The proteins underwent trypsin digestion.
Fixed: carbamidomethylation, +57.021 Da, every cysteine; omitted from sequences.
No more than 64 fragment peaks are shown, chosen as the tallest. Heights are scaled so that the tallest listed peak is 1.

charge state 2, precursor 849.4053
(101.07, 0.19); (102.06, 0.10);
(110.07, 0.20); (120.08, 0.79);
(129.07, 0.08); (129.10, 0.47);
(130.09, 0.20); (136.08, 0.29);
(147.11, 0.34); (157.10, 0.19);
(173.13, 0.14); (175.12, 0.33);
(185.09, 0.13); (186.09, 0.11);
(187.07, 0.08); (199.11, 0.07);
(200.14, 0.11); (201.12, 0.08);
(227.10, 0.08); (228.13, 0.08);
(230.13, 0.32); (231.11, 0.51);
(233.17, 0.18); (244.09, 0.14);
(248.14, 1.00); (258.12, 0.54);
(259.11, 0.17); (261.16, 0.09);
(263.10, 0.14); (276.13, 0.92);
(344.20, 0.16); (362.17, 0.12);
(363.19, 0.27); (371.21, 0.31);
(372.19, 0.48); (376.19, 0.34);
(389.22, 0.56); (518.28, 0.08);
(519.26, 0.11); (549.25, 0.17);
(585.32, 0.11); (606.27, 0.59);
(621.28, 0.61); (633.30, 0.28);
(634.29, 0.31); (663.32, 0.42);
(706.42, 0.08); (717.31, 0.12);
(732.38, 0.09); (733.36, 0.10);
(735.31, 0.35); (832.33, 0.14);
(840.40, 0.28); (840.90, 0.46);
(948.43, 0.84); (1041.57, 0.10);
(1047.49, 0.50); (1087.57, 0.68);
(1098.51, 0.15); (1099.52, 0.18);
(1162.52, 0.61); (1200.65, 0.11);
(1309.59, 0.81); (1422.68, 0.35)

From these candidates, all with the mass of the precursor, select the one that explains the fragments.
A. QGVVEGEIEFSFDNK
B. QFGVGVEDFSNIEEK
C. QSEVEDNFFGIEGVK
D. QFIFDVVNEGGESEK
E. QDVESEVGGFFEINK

D - QFIFDVVNEGGESEK.

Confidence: 0.99
Assigned peaks:
  101.07 a1
  102.06 immonium E
  120.08 immonium F
  129.10 y1-H2O
  130.09 y1-NH3
  147.11 y1
  187.07 int(EG)
  233.17 int(FI-CO)
  244.09 int(NE)
  248.14 a2
  258.12 b2-H2O
  259.11 b2-NH3
  261.16 int(FI)
  263.10 int(FD)
  276.13 b2
  362.17 int(FDV)
  363.19 y3
  371.21 b3-H2O
  372.19 b3-NH3
  376.19 int(IFD)
  389.22 b3
  518.28 b4-H2O
  519.26 b4-NH3
  549.25 y5
  606.27 y6
  633.30 b5-H2O
  634.29 b5-NH3
  717.31 y7-H2O
  732.38 b6-H2O
  733.36 b6-NH3
  735.31 y7
  832.33 y8-NH3
  840.40 p-H2O++
  840.90 p-H2O++ M+1
  948.43 y9
  1047.49 y10
  1162.52 y11
  1309.59 y12